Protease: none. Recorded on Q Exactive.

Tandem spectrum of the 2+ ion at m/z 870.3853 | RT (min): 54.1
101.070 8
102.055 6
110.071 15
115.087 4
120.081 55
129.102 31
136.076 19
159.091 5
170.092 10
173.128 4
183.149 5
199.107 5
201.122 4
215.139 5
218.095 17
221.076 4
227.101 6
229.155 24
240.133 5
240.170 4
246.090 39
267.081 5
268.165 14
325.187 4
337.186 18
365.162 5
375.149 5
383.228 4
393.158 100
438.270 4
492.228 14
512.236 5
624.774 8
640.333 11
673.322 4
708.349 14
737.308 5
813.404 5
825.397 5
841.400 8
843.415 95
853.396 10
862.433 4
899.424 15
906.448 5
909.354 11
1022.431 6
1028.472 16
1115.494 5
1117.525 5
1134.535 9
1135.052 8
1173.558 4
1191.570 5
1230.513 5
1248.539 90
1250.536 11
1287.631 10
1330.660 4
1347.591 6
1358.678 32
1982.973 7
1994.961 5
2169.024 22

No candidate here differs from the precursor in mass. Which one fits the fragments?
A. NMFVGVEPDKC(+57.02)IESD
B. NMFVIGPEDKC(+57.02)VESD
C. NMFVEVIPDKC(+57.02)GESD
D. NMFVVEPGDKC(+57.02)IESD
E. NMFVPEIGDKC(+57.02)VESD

E

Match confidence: 0.99
Ion assignments: 102.055 is imm(E) | 120.081 is imm(F) | 199.107 is internal PE-CO | 218.095 is a2 | 221.076 is y2 | 227.101 is internal PE | 246.090 is b2 | 365.162 is a3 | 375.149 is b3-H2O | 393.158 is b3 | 492.228 is b4 | 512.236 is internal PEIGD | 624.774 is y11++ | 640.333 is internal PEIGDK | 737.308 is y6 | 813.404 is b7-H2O | 909.354 is y8 | 1022.431 is y9 | 1230.513 is y11-H2O | 1248.539 is y11 | 1347.591 is y12